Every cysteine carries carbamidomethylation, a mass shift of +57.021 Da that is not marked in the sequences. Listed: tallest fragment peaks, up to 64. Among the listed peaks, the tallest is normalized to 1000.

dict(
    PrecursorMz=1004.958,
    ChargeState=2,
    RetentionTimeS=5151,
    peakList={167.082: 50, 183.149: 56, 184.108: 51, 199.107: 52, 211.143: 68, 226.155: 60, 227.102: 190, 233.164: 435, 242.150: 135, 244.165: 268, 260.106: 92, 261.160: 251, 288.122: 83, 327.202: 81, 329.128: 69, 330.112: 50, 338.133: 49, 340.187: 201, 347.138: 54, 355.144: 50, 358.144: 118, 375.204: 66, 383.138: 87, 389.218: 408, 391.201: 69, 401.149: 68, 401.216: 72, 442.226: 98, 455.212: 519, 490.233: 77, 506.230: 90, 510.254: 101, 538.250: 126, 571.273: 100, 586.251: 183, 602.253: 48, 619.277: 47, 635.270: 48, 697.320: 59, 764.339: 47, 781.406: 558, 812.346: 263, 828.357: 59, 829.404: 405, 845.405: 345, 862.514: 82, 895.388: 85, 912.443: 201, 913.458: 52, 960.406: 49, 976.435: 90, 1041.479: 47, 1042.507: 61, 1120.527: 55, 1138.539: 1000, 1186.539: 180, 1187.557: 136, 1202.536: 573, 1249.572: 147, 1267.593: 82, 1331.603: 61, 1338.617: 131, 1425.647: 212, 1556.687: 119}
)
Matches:
1. FLQMSAEPEM[Oxidation]PLEDMPK [55%]
2. FLQMSAEPEMPLEDM[Oxidation]PK [45%]
The fragments leave the site open.
Measured neutral mass: 2007.901 Da
Peak identities (best match): 244.165 [y2]; 375.204 [y3]; 490.233 [y4]; 619.277 [y5]; 829.404 [y7]; 976.435 [y8]; 1202.536 [y10]; 1331.603 [y11]; 261.160 [b2]; 389.218 [b3]; 226.155 [y2-H2O]; 602.253 [y5-NH3]; 912.443 [y8-CH4SO]; 1138.539 [y10-CH4SO]; 1267.593 [y11-CH4SO]; 1338.617 [y12-CH4SO]; 1425.647 [y13-CH4SO]; 1556.687 [y14-CH4SO]; 233.164 [a2]; 329.128 [internal QMS-H2O]; 340.187 [internal PLE]; 347.138 [internal QMS]; 455.212 [internal PLED]; 586.251 [internal PLEDM]

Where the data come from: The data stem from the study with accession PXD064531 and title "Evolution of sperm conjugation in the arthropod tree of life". Sample conditions: organism: Cuerna striata; material: spermatostyles (pooled from several males); extract: SDS-PAGE gel slice, in-gel tryptic digest; fraction: gel slice 2. Proteolysis: trypsin. Instrument: Orbitrap Fusion Lumos.